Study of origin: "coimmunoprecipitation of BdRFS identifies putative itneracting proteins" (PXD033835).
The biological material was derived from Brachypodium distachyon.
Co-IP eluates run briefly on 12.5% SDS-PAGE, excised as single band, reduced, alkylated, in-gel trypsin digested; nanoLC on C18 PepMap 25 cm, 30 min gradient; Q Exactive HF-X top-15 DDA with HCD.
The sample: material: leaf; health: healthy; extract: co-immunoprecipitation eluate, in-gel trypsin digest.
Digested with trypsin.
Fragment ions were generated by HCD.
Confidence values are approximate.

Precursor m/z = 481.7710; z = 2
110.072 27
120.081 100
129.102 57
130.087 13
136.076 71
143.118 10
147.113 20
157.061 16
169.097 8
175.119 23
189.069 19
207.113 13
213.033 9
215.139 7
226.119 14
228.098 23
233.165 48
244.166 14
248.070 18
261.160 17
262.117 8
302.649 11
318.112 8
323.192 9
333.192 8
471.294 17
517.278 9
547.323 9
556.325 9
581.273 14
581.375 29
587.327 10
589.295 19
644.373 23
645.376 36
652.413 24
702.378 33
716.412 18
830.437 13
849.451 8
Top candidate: LFLANQEK
Posterior probability: 98%
Lower-ranked matches: none close
From protein: Clathrin light chain (LOC100829679, I1GV07) | Residues: 158-165 | Organism: Brachypodium distachyon | Observed mass: 961.527 Da
Matched peaks: 120.081 is Imm-F, 129.102 is y(1)-H2O, 233.165 is a(2), 702.378 is y(6), 147.113 is y(1), 589.295 is y(5), 261.160 is b(2), 130.087 is y(1)-NH3, 849.451 is y(7)